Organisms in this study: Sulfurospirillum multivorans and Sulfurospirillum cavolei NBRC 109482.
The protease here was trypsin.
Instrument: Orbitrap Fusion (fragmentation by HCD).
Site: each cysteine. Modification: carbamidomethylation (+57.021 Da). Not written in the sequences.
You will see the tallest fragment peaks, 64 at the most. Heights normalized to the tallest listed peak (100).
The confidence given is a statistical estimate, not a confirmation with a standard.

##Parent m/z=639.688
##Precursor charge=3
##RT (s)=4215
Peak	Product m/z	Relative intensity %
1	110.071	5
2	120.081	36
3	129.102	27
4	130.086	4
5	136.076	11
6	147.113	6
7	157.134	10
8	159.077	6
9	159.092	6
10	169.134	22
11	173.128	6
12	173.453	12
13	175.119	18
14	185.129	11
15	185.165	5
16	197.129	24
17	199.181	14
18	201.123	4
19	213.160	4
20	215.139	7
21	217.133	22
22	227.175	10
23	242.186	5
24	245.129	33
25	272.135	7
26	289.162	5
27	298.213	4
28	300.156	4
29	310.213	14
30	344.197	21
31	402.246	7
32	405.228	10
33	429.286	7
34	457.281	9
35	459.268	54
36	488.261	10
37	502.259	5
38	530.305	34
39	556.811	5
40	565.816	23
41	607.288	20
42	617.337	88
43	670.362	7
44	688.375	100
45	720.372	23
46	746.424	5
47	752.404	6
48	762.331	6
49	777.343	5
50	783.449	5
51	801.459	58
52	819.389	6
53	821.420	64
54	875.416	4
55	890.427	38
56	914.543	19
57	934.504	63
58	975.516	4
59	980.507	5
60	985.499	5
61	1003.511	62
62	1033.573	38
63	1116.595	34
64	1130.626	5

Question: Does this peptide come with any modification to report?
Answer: Nope.

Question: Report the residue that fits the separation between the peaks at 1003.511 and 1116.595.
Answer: The difference is 113.084, which corresponds to leucine or isoleucine (L/I), residue mass 113.084.

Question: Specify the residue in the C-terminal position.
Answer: Arginine (R).

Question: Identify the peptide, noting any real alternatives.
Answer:
  LKEGEFDAIILASAGINR	high

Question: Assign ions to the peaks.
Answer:
120.081 imm F
157.134 internal AI-CO
159.077 internal AS
175.119 y1
185.129 internal AI
199.181 internal II-CO
227.175 internal II
242.186 b2
272.135 y2-NH3
289.162 y2
298.213 internal AII
300.156 internal DAI
402.246 y3
459.268 y4
502.259 b9²⁺
530.305 y5
617.337 y6
670.362 y7-H2O
688.375 y7
783.449 y8-H2O
801.459 y8
819.389 b7
890.427 b8
914.543 y9
975.516 a9
985.499 b9-H2O
1003.511 b9
1116.595 b10

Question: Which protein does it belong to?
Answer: Porphobilinogen deaminase (hemC, A0A2D3WK71, Sulfurospirillum cavolei), residues 157 to 174 (other genes whose proteins hold it: 1).

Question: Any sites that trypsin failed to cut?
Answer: Yes; the enzyme missed 1, after K2.

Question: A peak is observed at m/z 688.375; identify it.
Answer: At m/z 688.375: y7, corresponding to the last 7 residues (ASAGINR), charge 1+.